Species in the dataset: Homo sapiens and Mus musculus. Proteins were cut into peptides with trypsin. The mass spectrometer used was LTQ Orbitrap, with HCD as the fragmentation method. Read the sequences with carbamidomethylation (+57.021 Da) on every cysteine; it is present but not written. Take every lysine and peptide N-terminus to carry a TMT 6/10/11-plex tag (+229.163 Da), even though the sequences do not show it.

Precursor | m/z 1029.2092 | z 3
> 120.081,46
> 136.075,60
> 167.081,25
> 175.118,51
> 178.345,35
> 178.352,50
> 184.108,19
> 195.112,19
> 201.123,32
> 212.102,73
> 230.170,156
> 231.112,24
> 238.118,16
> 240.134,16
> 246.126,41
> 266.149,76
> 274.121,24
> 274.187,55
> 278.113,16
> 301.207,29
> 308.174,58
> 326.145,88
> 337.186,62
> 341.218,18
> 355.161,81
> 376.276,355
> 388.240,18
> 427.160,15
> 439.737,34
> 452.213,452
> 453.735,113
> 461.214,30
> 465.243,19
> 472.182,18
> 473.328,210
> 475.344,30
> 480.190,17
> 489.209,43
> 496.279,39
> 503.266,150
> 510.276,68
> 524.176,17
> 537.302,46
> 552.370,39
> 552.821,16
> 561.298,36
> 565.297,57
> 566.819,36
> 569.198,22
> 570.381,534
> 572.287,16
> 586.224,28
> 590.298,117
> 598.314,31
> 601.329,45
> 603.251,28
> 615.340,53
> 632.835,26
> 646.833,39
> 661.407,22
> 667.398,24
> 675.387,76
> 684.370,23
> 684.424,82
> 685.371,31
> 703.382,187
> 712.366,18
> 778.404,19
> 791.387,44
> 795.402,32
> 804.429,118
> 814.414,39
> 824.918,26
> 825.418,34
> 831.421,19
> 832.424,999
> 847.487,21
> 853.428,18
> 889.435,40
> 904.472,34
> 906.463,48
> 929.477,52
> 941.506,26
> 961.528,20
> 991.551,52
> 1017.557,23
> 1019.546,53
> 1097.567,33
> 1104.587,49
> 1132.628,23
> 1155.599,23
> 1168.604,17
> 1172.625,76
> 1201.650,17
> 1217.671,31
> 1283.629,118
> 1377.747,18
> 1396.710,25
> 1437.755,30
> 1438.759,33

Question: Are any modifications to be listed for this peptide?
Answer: Modifications to report: none.

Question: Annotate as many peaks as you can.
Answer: y1 = 376.276, y2 = 473.328, y3 = 570.381, y4 = 684.424, y5 = 847.487, y6 = 961.528, y8 = 1172.625, b1 = 301.207, b2 = 388.240, b3 = 503.266, b4 = 590.298, b5 = 703.382, b6 = 832.424, b7 = 929.477, b9 = 1097.567, b10 = 1168.604, b11 = 1283.629, b12 = 1396.710, y3-18 = 552.370, y4-17 = 667.398, y8-17 = 1155.599, b4-18 = 572.287, b5-18 = 685.371, b6-18 = 814.414, a5 = 675.387, a6 = 804.429, int PN-28 = 184.108, int PP = 195.112, int SL = 201.123, int PN = 212.102, int PAA = 240.134, int PPA = 266.149, int NY = 278.113, int PNN = 326.145, int PPAA = 337.186, int PAAD = 355.161, int PPAAD = 452.213, int PNNY = 489.209, int PPAADL = 565.297, int PNNYN = 603.251, Imm-F = 120.081, Imm-Y = 136.075, whole tag = 230.170

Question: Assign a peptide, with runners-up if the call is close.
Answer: ASDSLEPPAADLFTGVLPNNYNPPK
Estimated confidence: confident
Other contenders: none

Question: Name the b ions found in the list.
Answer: b1, b2, b3, b4, b5, b6, b7, b9, b10, b11 and b12.

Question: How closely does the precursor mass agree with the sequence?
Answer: Expected m/z 1029.2131; deviation -3.8 ppm.